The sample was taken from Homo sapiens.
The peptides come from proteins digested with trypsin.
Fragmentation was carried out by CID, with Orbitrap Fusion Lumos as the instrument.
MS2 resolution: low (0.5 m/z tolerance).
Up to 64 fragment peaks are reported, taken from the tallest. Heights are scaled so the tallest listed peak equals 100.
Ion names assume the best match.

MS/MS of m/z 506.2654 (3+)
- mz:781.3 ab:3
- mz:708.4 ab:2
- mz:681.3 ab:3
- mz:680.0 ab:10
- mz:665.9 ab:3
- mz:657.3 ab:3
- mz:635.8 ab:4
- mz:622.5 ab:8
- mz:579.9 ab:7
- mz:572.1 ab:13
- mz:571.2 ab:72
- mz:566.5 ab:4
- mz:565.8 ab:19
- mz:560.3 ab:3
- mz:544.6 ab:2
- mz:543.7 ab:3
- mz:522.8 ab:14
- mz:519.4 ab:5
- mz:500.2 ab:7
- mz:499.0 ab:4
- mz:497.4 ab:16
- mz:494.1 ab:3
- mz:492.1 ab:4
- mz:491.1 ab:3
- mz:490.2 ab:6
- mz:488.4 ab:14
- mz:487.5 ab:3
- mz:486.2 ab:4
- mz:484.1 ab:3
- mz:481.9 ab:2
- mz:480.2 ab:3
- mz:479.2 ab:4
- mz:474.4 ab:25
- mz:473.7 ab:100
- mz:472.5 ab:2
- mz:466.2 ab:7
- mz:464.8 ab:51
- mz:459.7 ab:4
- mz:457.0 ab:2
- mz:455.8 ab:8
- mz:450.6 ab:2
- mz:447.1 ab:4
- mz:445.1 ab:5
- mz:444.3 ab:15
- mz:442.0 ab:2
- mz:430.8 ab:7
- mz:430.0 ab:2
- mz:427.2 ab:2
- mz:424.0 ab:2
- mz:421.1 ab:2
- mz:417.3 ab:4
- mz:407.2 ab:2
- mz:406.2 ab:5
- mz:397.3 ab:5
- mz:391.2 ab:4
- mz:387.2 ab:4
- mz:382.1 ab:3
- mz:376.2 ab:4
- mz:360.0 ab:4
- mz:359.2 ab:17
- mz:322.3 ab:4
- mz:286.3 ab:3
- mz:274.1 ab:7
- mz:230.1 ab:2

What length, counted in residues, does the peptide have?
It has 12 residues.

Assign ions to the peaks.
359.2 -> y3 | 571.2 -> y5 | 464.8 -> y6^2 | 565.8 -> y8^2 | 622.5 -> y9^2 | 680.0 -> y10^2 | 274.1 -> b3 | 387.2 -> b4 | 473.7 -> b7^2 | 522.8 -> b8^2 | 455.8 -> y6-H2O^2 | 360.0 -> y3 isotope | 572.1 -> y5 isotope

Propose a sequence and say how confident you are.
TGDLDSK[TMT6plex]PDPSR
Est. probability: 99%
Also possible: none

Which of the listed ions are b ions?
b3, b4, b7 and b8.

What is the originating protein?
Microtubule cross-linking factor 2 (MTCL2, O94964), residues 792 to 803.

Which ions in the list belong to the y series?
y3, y5, y6, y8, y9 and y10.